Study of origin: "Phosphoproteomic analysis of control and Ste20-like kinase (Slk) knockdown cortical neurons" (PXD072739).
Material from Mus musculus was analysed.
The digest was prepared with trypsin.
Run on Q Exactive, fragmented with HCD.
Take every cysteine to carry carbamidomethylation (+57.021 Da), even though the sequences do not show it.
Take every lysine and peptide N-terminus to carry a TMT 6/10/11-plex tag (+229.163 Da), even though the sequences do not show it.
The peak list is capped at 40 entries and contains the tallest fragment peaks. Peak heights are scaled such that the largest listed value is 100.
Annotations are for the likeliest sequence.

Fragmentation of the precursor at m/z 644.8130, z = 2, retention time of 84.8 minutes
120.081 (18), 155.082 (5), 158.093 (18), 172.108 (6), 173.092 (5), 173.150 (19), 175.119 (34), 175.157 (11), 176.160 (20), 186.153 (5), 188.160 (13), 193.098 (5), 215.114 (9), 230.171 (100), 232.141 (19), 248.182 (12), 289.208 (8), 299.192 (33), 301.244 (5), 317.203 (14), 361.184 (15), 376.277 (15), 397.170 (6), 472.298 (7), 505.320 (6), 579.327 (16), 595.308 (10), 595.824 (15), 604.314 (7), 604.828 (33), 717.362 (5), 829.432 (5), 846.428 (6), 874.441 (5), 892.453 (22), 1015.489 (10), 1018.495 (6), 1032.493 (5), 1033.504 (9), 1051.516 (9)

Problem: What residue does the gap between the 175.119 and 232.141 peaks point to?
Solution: A residue mass of 57.021, that of glycine (G), matches the observed gap of 57.022.

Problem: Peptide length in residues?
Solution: 9 residues in total.

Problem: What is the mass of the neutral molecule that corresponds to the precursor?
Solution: Neutral mass = 2 × (m/z − 1.00728) = 1287.611 Da.

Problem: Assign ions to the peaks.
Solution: F immonium (120.081) | y1-NH3 (158.093) | y1 (175.119) | y2-NH3 (215.114) | whole tag (230.171) | y2 (232.141) | b1 (397.170) | y5 (579.327) | precursor-H3PO4++ (595.824) | b6-H3PO4 (846.428) | y8-H2O (874.441) | y8 (892.453)

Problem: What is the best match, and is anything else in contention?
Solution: S(ph)PSESFIGR, almost certain

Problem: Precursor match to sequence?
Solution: That is an error of +4.0 ppm, since the calculated m/z is 644.8104.